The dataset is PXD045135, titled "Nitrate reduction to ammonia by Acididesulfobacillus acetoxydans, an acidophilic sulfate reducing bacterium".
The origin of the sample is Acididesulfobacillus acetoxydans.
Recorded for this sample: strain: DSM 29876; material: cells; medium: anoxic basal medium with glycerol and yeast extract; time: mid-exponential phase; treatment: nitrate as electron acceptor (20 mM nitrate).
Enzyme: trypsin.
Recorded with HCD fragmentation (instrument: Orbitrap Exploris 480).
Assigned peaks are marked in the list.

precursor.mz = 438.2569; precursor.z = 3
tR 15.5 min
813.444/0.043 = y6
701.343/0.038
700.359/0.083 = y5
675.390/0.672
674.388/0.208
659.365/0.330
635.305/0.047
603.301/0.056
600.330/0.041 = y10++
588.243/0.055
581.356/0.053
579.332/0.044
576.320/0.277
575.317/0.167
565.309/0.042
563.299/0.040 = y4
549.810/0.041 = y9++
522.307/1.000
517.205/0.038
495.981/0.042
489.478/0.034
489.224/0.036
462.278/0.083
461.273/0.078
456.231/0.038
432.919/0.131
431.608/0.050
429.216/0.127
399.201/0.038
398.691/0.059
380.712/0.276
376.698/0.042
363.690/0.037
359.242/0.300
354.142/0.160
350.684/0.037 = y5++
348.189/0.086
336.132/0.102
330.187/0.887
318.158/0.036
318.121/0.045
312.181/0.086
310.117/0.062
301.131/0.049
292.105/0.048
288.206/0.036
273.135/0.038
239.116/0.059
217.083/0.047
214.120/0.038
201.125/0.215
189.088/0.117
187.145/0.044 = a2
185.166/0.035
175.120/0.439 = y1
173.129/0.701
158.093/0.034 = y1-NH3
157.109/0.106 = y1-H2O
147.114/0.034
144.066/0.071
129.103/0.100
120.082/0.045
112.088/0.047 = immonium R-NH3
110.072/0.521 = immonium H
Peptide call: LTATLLHEMKR, 90%
Calculated monoisotopic mass: 1311.7333 Da
Mass error: +11.8 ppm
Intensity explained: 16%
Bonds covered: 6 of 10
Source protein: Acetyl-CoA acetyltransferase (DEACI_1577, A0A8S0WG65)